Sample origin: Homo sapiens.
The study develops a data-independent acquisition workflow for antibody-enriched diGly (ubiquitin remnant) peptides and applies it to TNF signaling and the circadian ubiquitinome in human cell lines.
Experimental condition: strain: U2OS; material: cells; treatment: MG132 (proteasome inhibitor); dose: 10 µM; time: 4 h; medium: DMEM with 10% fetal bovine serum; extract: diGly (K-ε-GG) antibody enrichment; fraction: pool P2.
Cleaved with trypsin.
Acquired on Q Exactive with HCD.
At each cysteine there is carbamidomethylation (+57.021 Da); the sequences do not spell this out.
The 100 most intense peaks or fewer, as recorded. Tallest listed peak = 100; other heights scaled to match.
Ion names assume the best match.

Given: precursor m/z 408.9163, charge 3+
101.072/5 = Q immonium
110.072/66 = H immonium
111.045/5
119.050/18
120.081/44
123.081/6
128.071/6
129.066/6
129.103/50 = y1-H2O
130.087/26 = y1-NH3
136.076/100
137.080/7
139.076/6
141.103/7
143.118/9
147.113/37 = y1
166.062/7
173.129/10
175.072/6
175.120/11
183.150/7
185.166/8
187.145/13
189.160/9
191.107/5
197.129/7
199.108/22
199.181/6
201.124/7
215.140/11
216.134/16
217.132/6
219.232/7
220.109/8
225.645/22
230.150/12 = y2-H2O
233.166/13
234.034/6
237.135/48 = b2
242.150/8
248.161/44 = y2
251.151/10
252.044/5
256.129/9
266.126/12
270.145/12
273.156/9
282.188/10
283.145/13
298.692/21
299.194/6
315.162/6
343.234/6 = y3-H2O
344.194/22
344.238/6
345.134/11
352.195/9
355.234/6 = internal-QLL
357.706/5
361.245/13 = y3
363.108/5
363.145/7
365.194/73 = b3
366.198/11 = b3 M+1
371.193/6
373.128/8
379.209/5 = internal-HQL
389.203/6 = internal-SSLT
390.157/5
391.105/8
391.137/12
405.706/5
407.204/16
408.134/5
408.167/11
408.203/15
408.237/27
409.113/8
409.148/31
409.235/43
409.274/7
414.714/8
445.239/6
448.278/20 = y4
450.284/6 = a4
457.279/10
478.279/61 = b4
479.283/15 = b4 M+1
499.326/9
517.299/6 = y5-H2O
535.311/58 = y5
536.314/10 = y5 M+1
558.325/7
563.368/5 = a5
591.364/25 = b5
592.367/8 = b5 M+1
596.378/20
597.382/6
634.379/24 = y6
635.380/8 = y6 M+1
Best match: VHQLLVSSLTK
Probability correct: 0.99
Not ruled out: none
Calculated mass: 1223.7238 Da
Precursor error: +2.7 ppm
Explained intensity: 43%
Backbone bonds with an ion: 9 of 10
Protein match: HEAT repeat-containing protein 5A (HEATR5A, Q86XA9)
Position in protein: 1360-1370
Organism: Homo sapiens
Measured neutral mass: 1223.727 Da
Order not fixed by the main ion series: V1-H2